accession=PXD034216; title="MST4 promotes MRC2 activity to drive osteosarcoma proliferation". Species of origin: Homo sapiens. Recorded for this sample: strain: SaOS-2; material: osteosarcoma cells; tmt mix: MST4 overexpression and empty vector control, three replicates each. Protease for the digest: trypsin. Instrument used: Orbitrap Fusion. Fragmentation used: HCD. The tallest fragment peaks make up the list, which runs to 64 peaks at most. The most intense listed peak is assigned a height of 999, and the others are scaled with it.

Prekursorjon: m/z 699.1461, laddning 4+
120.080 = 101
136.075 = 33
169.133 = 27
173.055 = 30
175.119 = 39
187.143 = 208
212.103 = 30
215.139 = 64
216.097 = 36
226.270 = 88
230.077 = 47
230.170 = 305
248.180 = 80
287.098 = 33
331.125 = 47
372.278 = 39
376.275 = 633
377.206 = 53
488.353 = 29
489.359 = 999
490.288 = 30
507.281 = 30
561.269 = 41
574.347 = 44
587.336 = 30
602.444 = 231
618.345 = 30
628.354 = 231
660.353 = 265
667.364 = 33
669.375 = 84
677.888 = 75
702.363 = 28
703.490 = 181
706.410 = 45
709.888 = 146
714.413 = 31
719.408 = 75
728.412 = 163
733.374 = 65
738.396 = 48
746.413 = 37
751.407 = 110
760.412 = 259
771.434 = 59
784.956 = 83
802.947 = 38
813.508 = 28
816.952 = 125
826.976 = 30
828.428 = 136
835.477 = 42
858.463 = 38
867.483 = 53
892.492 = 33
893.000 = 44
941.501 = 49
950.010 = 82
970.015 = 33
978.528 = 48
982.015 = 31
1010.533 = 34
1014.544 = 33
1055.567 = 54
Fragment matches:
173.06	internal DG
187.14	internal TI-CO
215.14	internal TI
216.10	internal TN
230.08	internal ND
230.17	intact tag
287.10	internal NDG
331.13	internal TND
376.28	y(1)
377.21	b(1)
489.36	y(2)
490.29	b(2)
587.34	internal DGK(tmt)G
602.44	y(3)
618.35	b(3)
660.35	b(8) 2+
669.38	b(4)-CH4SO
703.49	y(4)
709.89	b(9) 2+
733.37	b(4)
751.41	b(10)-H2O 2+
760.41	b(10) 2+
816.95	b(11) 2+
858.46	b(12)-H2O 2+
867.48	b(12) 2+
982.02	b(14) 2+
1010.53	b(15) 2+
Best candidate: (tmt)-M(ox)IQDGK(tmt)GDVTITNDGATILK(tmt) (confidence 99%)
PTMs: a TMT 6/10/11-plex tag on the N-terminus, oxidation on M1, a TMT 6/10/11-plex tag on K6 and a TMT 6/10/11-plex tag on K20; Formula: C112[13C]12H212N27[15N]3O39S; Mass error: -0.3 ppm; Share of listed intensity explained: 66%; Protein match: T-complex protein 1 subunit delta (CCT4, P50991); Taxon: Homo sapiens; Stretches of unproven order: G5-D8, N13-D14